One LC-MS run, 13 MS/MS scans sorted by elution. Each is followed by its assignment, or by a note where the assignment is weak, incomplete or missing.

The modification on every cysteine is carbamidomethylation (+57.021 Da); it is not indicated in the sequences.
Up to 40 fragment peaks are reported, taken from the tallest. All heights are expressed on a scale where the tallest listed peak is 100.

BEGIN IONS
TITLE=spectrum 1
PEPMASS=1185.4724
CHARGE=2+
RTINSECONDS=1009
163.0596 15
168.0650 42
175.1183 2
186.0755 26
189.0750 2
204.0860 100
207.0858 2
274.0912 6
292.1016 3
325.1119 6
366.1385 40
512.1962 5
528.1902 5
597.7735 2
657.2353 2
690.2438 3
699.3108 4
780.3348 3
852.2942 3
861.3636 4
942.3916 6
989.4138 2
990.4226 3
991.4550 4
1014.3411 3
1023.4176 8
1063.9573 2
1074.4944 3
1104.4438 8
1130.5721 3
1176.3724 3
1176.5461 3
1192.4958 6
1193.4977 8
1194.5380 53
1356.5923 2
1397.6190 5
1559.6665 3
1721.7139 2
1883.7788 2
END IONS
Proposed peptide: no confident match

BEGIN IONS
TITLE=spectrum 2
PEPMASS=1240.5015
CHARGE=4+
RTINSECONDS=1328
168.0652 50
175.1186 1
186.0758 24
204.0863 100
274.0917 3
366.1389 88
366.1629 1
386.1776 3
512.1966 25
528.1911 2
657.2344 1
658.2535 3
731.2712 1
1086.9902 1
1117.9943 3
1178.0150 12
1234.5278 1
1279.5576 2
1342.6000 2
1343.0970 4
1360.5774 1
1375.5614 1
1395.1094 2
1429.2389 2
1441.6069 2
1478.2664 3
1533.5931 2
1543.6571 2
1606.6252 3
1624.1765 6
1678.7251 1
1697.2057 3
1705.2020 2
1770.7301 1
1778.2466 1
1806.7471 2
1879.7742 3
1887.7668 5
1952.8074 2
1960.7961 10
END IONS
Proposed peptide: unknown

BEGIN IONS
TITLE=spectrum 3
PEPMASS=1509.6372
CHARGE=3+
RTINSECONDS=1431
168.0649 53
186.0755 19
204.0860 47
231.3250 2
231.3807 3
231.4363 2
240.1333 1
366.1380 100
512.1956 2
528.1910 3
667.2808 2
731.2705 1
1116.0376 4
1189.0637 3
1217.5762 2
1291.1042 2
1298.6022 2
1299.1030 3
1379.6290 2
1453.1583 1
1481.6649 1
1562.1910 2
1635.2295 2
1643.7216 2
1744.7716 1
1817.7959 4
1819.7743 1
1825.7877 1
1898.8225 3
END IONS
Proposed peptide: unidentified

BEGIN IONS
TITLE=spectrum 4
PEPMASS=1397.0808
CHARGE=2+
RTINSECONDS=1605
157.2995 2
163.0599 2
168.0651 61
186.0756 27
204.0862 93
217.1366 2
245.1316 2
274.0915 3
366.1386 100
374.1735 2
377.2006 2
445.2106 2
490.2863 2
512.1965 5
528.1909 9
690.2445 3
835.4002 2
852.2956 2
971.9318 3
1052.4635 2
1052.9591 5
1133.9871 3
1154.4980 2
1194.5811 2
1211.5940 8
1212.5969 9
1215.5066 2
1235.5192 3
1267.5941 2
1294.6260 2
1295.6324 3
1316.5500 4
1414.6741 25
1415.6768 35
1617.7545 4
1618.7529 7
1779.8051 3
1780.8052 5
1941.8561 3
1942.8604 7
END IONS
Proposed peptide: MLEAYNLTEK plus an N-glycan near 1582 Da; its composition is open [0.90]
Identified fragments: y3 = 377.2006; y4 = 490.2863; b2 = 245.1316; b3 = 374.1735; b4 = 445.2106; b7 = 835.4002; a2 = 217.1366; oxonium HexNAc-2H2O = 168.0651; oxonium HexNAc-H2O = 186.0756; oxonium HexNAc = 204.0862; oxonium HexHexNAc = 366.1386; oxonium Hex2HexNAc = 528.1909; Y5++ = 1052.4635; Y0 = 1211.5940; Y1 = 1414.6741; Y2 = 1617.7545; Y3 = 1779.8051; Y4 = 1941.8561; Y0 iso1 = 1212.5969; Y1 iso1 = 1415.6768; Y2 iso1 = 1618.7529; Y3 iso1 = 1780.8052

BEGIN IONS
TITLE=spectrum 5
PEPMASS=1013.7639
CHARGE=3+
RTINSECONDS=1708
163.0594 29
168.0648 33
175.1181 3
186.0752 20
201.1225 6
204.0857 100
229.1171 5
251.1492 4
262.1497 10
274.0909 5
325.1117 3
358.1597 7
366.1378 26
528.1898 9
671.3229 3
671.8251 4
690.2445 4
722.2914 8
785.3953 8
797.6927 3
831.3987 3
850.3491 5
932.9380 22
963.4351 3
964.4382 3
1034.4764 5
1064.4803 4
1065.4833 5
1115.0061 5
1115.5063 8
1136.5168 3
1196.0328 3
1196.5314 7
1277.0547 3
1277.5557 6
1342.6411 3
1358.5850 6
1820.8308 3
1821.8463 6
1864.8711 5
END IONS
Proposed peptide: unknown

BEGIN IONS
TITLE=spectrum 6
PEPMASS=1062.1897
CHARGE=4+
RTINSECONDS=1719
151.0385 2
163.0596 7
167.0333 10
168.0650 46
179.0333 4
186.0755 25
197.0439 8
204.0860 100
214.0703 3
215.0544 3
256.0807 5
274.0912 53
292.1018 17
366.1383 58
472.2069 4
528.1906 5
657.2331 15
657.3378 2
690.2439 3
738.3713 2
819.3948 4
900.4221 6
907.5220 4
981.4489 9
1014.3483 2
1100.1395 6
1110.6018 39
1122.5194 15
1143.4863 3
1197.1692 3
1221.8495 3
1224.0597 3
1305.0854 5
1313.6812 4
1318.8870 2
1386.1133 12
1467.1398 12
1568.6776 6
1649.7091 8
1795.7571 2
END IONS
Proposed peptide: unassigned

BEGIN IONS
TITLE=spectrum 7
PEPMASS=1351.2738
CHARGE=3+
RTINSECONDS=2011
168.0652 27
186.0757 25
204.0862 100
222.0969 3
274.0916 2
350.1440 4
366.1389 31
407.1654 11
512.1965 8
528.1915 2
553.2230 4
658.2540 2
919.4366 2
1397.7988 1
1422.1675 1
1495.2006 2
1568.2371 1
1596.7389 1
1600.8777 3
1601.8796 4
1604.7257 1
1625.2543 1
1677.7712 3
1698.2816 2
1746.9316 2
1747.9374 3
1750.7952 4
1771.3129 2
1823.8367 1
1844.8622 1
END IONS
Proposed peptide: unknown

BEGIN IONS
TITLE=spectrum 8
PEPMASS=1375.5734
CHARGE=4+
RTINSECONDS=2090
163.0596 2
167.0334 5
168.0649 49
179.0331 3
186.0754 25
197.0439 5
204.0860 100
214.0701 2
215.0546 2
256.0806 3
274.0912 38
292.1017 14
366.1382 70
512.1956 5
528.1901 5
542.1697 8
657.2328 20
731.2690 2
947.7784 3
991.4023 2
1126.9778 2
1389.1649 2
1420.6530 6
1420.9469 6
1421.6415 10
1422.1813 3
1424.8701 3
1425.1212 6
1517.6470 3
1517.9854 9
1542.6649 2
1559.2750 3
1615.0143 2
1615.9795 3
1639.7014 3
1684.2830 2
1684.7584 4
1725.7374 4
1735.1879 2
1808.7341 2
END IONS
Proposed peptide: no reliable match

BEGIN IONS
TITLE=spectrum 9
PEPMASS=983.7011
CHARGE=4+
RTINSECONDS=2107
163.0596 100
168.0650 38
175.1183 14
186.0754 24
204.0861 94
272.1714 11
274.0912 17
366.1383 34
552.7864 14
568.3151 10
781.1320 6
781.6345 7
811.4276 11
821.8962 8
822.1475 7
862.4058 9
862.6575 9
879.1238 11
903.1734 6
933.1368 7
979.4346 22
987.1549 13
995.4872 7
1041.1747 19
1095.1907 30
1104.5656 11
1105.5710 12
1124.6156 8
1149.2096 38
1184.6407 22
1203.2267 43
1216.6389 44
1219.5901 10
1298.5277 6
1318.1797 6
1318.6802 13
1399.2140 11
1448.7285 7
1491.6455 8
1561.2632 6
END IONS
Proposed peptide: unidentified

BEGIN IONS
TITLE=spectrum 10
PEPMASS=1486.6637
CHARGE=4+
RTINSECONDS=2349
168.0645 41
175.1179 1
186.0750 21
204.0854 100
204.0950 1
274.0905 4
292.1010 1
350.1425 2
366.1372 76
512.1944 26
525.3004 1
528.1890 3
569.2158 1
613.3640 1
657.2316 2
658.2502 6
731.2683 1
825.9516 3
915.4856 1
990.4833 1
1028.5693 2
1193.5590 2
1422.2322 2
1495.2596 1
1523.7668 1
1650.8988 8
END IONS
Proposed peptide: SNYTPITNVPPEVTVLTNSPVELR, glycosylated (about 3301 Da of glycan, composition uncertain), taking the precursor as the M+2 isotope peak [0.90]
Identified fragments: y1 = 175.1179; y5 = 613.3640; y8 = 915.4856; y9 = 1028.5693; y15 = 1650.8988; y15++ = 825.9516; b9 = 990.4833; oxonium HexNAc-2H2O = 168.0645; oxonium HexNAc-H2O = 186.0750; oxonium HexNAc = 204.0854; oxonium NeuAc-H2O = 274.0905; oxonium NeuAc = 292.1010; oxonium HexHexNAc = 366.1372; oxonium HexHexNAcFuc = 512.1944; oxonium Hex2HexNAc = 528.1890; oxonium HexHexNAcNeuAc = 657.2316; Y1++ = 1422.2322; Y1+Fuc++ = 1495.2596; Y2++ = 1523.7668; internal PITNV = 525.3004

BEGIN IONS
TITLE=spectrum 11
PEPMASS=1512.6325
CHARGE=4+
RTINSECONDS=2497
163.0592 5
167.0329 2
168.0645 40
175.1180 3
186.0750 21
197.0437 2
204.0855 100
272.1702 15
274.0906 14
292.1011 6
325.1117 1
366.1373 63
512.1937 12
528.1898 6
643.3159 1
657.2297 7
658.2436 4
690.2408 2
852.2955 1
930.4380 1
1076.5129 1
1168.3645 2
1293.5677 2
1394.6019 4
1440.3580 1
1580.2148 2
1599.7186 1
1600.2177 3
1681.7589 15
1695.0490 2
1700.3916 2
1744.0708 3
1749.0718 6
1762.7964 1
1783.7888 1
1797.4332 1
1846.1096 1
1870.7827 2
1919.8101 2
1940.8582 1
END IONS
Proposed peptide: no peptide assigned

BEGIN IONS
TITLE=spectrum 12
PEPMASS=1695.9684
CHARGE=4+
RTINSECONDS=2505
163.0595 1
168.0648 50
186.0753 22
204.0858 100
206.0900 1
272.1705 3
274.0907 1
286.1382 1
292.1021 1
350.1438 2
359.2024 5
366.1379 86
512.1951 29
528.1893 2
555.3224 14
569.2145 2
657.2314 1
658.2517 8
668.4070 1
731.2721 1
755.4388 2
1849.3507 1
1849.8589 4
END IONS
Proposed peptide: unknown

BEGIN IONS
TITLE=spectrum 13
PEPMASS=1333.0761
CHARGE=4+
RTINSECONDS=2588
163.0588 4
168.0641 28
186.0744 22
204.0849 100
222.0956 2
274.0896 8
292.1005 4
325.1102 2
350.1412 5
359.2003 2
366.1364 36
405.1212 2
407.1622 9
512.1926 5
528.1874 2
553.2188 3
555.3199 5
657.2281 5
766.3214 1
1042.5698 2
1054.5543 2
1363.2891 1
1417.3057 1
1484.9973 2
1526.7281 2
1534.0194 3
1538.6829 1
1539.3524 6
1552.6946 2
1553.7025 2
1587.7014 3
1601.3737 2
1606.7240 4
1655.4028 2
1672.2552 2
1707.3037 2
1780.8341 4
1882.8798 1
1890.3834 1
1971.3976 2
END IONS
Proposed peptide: no reliable match

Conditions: Proteins digested either in solution (ISD) or by protein aggregation capture (PAC); optional plasma pretreatments coded SMSC and RPR; LC-MS/MS proteomics. Enzyme: trypsin. Fragmentation was done with HCD.